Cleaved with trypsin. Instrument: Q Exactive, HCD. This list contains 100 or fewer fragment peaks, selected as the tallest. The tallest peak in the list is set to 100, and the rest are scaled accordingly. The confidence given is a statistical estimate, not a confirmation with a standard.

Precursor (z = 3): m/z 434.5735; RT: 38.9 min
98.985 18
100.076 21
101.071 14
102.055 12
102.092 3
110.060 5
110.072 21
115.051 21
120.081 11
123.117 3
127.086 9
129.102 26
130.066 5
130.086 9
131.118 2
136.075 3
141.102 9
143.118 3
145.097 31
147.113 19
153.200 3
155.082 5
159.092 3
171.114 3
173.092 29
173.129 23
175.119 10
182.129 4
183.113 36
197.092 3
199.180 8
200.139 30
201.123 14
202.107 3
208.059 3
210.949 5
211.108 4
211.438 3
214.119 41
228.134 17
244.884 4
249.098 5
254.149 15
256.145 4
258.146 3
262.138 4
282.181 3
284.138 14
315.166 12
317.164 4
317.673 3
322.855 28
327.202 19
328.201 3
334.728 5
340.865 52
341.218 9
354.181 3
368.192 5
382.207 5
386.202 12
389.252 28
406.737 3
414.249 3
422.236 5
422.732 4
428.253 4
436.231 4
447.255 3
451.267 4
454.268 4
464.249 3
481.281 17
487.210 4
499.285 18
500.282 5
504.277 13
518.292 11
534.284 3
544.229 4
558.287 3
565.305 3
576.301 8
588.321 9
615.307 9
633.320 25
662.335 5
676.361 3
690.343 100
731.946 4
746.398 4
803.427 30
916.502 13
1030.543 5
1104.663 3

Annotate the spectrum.
102.055 (imm(E)); 129.102 (y1-H2O); 130.086 (y1-NH3); 145.097 (a2); 147.113 (y1); 155.082 (b2-H2O); 173.092 (b2); 254.149 (b3-H2O); 315.166 (internal-TVN); 317.164 (y4^2+); 327.202 (internal-VNL); 341.218 (internal-NLL); 368.192 (b4-H2O); 386.202 (b4); 389.252 (y2); 428.253 (internal-TVNL); 481.281 (b5-H2O); 499.285 (b5); 500.282 (y3-H2O); 518.292 (y3); 565.305 (y9^2+); 615.307 (y4-H2O); 633.320 (y4); 690.343 (y5); 803.427 (y6); 916.502 (y7); 1030.543 (y8)

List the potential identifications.
ATVNLLGDEK[+114.0429]K, probability 99%

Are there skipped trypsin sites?
It has none.

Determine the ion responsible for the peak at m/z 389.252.
Ion y2 is the peak at m/z 389.252: the last 2 residues (KK), charge 1+.

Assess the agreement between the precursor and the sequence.
Expected m/z 434.5735; deviation 0.0 ppm.